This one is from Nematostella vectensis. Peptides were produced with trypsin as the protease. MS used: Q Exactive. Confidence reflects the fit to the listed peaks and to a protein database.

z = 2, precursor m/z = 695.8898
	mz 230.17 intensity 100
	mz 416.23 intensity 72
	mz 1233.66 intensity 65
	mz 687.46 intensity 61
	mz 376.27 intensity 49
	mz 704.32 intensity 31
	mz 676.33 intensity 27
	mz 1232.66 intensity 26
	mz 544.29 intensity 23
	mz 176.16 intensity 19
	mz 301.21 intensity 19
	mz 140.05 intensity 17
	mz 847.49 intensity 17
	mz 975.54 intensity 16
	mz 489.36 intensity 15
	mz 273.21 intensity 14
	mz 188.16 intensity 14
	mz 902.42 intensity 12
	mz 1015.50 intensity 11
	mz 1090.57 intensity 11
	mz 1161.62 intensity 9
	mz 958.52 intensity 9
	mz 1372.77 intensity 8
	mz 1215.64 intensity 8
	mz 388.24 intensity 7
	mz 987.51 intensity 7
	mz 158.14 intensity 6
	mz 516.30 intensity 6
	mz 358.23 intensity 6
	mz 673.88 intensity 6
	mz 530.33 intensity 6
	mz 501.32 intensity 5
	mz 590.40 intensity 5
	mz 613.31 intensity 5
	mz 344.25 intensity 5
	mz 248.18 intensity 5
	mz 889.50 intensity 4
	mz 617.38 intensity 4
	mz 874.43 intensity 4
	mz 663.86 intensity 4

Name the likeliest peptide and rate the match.
1. [TMT6plex]-ADQC[Carbamidomethyl]PTLK[TMT6plex], probability 99%

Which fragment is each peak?
y1 at 376.27; y2 at 489.36; y3 at 590.40; y4 at 687.46; y5 at 847.49; y6 at 975.54; y7 at 1090.57; b1 at 301.21; b2 at 416.23; b3 at 544.29; b4 at 704.32; b6 at 902.42; b7 at 1015.50; y6-NH3 at 958.52; a1 at 273.21; a2 at 388.24; a3 at 516.30; a4 at 676.33; a6 at 874.43; a7 at 987.51; tag ion at 230.17